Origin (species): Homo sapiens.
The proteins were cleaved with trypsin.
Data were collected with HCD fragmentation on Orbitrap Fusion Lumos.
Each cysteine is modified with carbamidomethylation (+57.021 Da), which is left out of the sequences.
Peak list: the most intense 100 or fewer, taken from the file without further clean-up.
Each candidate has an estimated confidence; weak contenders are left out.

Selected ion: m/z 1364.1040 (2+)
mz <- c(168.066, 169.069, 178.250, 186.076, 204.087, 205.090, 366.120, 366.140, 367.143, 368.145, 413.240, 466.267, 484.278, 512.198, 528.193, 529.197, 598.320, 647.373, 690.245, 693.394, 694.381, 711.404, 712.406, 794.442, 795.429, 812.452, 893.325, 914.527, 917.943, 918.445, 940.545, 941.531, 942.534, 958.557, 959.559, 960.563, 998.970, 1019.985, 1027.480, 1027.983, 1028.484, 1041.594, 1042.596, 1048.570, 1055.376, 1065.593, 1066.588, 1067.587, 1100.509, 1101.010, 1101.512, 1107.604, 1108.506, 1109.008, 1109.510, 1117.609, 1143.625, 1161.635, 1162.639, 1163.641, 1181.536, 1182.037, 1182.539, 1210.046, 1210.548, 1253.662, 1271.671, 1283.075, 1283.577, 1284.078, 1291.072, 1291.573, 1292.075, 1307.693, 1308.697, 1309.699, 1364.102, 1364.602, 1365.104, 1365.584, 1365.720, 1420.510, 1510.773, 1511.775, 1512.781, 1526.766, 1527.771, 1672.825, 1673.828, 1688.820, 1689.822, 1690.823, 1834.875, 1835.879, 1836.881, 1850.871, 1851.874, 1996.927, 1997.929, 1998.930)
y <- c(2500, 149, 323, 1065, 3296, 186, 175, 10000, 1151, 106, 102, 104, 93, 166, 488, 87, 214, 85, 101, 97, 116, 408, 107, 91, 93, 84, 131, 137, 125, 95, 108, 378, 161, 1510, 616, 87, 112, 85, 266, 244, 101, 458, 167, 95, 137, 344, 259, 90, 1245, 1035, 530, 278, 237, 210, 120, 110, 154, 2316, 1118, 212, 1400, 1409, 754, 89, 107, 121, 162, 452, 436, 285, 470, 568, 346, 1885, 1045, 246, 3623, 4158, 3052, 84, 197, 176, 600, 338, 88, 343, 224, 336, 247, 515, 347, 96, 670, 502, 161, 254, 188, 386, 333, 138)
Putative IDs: {"TPLTAN[Glycan:HexNAc4Hex5Fuc1]ITK": 0.90}
PTMs: an N-glycan of composition HexNAc4Hex5Fuc1 on N6
Elemental formula: C110H187N15O63
Share of listed intensity explained: 70%
Bond coverage: 3 of 8
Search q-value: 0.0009
Observed mass: 2726.193 Da
Order not fixed by the main ion series: T1-T4, A5-N6, T8-K9
Ion assignments:
HexNAc-2H2O: 168.066
HexNAc-2H2O+i: 169.069
HexNAc-H2O: 186.076
HexNAc: 204.087
HexNAc+i: 205.090
HexHexNAc: 366.140
HexHexNAc+i: 367.143
HexHexNAc+2i: 368.145
b4: 413.240
b5-H2O: 466.267
HexHexNAcFuc: 512.198
Hex2HexNAc: 528.193
Hex2HexNAc+i: 529.197
b6: 598.320
b7-NH3: 694.381
b7: 711.404
b7+i: 712.406
Y0: 958.557
Y0+i: 959.559
Y0+2i: 960.563
Y1: 1161.635
Y1+i: 1162.639
Y1+2i: 1163.641
Y1+Fuc: 1307.693
Y1+Fuc+i: 1308.697
Y1+Fuc+2i: 1309.699
prec^2: 1364.102
prec^2+i: 1364.602
prec^2+2i: 1365.104
Y2+Fuc: 1510.773
Y2+Fuc+i: 1511.775
Y2+Fuc+2i: 1512.781
Y3: 1526.766
Y3+i: 1527.771
Y4: 1688.820
Y4+i: 1689.822
Y4+2i: 1690.823
Y5: 1850.871
Y5+i: 1851.874